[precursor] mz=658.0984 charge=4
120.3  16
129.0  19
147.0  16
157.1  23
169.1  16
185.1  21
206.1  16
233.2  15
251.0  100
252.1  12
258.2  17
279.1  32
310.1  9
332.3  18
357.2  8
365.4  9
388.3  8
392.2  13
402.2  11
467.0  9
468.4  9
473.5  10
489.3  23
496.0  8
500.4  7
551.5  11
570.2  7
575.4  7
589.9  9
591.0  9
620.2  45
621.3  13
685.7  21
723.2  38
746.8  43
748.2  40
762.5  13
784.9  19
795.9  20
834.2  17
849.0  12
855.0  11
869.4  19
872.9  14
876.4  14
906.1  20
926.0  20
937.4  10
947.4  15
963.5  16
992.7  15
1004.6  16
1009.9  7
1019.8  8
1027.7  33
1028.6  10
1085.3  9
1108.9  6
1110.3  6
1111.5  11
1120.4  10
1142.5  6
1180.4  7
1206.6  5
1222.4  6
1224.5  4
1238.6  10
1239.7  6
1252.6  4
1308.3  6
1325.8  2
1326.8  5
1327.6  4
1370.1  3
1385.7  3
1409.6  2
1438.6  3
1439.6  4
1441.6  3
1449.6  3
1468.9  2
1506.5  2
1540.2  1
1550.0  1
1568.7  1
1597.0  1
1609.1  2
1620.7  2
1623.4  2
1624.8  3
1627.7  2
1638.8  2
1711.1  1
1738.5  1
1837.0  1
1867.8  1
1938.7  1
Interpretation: MFLALAGDDKEISPHELFNILQK
Conf.: 99%
Modifications: none
Elemental formula: C120H189N29O35S
Theoretical neutral mass: 2628.3622 Da
Matched intensity: 49%
Backbone bonds with an ion: 13 of 22
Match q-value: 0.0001
Measured neutral mass: 2628.364 Da
Order not shown by the fragments: M1-F2, A6-G7, D9-E11, P14-H15, E16-L17, F18-I20, L21-Q22
Peaks accounted for:
- immonium F, 120.3
- y1-H2O, 129.0
- y1, 147.0
- a2, 251.0
- y2-NH3, 258.2
- b2, 279.1
- y3, 388.3
- b3, 392.2
- y10^2, 620.2
- y18^3, 685.7
- y19^3, 723.2
- y20^3, 746.8
- b20^3, 748.2
- y6, 762.5
- y13^2 or y21^3, 784.9
- b16-NH3^2 or b16-H2O^2, 869.4
- y15^2, 906.1
- y16^2, 963.5
- y8, 1004.6
- y18^2, 1027.7
- y10, 1238.6
- y10 M+1, 1239.7
- y11, 1325.8
- y12, 1438.6

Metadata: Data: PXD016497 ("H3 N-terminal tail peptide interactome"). Sample origin: Xenopus laevis. Sample conditions: material: egg extract; extract: biotinylated H3.3 N-terminal tail peptide pull-down, streptavidin beads. Digestion was done with trypsin. Spectra from Orbitrap Fusion, fragmentation method HCD. Fragment m/z values are accurate only to about 0.5.